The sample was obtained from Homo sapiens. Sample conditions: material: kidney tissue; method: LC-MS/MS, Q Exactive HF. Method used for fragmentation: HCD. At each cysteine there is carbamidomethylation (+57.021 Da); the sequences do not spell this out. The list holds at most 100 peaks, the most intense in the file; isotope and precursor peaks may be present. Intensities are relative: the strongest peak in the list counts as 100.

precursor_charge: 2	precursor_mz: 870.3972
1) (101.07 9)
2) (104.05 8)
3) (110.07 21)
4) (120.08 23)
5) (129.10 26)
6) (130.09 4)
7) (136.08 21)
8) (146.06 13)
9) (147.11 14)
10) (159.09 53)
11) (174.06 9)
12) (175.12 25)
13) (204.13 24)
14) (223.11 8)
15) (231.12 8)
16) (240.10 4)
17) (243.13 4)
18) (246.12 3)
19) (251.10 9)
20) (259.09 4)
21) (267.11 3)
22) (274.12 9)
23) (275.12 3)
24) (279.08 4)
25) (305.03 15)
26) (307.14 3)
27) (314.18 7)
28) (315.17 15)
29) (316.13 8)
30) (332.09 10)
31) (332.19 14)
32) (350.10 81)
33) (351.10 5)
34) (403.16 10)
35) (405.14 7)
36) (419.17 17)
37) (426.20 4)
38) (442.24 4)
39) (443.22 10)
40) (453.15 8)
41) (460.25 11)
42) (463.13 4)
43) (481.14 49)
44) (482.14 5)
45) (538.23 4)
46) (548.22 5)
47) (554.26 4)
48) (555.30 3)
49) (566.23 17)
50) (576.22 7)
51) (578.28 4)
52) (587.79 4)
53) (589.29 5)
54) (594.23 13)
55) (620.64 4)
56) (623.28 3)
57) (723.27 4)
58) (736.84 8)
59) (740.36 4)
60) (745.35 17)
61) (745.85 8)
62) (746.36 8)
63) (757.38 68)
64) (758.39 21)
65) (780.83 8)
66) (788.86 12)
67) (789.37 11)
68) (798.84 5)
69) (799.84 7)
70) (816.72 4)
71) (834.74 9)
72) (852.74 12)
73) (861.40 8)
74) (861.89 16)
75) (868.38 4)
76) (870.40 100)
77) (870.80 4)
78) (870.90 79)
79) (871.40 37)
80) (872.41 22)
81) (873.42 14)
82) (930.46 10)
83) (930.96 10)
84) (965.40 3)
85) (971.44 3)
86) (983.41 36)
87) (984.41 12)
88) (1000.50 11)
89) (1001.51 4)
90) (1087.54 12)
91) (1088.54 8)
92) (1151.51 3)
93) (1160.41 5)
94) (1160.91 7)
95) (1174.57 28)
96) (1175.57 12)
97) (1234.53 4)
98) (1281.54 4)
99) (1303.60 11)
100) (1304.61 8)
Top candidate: YSWESSKDPAEQQGK
Estimated confidence: confident, 99%
Alternative assignments: nothing close
PTMs: none
Theoretical neutral mass: 1738.7798 Da
Error: +0.0 ppm
Matched intensity: 65%
Bond coverage: 13 of 14
Protein: Eukaryotic translation initiation factor 4 gamma 1 (EIF4G1, Q04637)
Precursor neutral mass: 1738.780 Da
Assigned peaks: 870.40 precursor(2+), 870.90 precursor(2+) isotope, 757.38 y7, 159.09 W immonium, 871.40 precursor(2+) 2nd isotope, 983.41 b8, 1174.57 y11, 129.10 y1-H2O, 204.13 y2, 758.39 y7 isotope, 136.08 Y immonium, 566.23 b4, 745.35 y13(2+), 419.17 b3-H2O, 861.89 precursor-NH3(2+), 315.17 y3-NH3, 147.11 y1, 332.19 y3, 1087.54 y10, 788.86 y14(2+), 1175.57 y11 isotope, 984.41 b8 isotope, 1000.50 y9, 460.25 y4, 1303.60 y12, 789.37 y14(2+) isotope, 403.16 int(SWE), 443.22 y4-NH3, 101.07 Q immonium, 274.12 int(SW), 251.10 b2, 745.85 y13(2+) isotope, 746.36 y13(2+) 2nd isotope, 223.11 a2, 861.40 precursor-H2O(2+), 736.84 y13-NH3(2+), 1304.61 y12 isotope, 316.13 int(WE), 1088.54 y10 isotope, 314.18 y3-H2O, 589.29 y5, 548.22 b4-H2O, 554.26 int(PAEQQ), 1001.51 y9 isotope, 740.36 y7-NH3, 868.38 b7, 442.24 y4-H2O, 130.09 y1-NH3, 426.20 int(PAEQ), 538.23 a4, 587.79 y11(2+), 965.40 b8-H2O, 275.12 int(SW) isotope, 1151.51 b10, 246.12 int(SW-CO)